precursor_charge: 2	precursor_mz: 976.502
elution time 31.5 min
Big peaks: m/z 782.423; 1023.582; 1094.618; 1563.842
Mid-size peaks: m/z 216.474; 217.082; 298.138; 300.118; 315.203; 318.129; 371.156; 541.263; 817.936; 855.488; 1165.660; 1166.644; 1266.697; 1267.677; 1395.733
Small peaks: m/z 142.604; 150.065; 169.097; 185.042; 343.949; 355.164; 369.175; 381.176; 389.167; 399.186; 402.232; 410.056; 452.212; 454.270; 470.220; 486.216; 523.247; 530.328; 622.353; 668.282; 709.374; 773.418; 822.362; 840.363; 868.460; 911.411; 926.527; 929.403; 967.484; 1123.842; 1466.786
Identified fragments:
315.203 y3 +PAK
402.232 y4 +S
530.328 y5 +K
855.488 y8 +PVE
926.527 y9 +A
1023.582 y10 +P
1094.618 y11 +A
1165.660 y12 +A
1266.697 y13 +T
1395.733 y14 +E
1466.786 y15 +A
1563.842 y16 +P
782.423 y16++
817.936 y17++ +A
868.460 y18++ +T
217.082 b2 +SE
318.129 b3 +T
389.167 b4 +A
486.216 b5 +P
929.403 b10
773.418 y16-H2O++
300.118 b3-H2O
371.156 b4-H2O
668.282 b7-H2O
840.363 b9-H2O
911.411 b10-H2O
967.484 precursor-H2O++
169.097 AP internal
298.138 PAE internal
369.175 APAE internal
399.186 ETAP internal
470.220 PAETA internal
541.263 PAETAA internal
622.353 PAPVEK internal
Ranking: {"SETAPAETAAPAPVEKSPAK": "very high"}
PTMs: none; Molecular formula: C84H138N22O31; Cleavages seen: 14 of 19; Neutral mass: 1950.989 Da; Residues whose order the peaks leave open: S1-E2, P13-E15, P18-K20

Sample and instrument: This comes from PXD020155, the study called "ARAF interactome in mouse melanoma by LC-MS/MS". The origin of the sample is Mus musculus. Recorded for this sample: strain: NRAS-mutated mouse melanoma cells; material: cultured melanoma cells; medium: HAM F-12 with 10% fetal bovine serum; extract: anti-ARAF immunoprecipitation, on-bead tryptic digest. Protease used: trypsin. The fragmentation method was HCD, and the measurements were made on Q Exactive HF-X.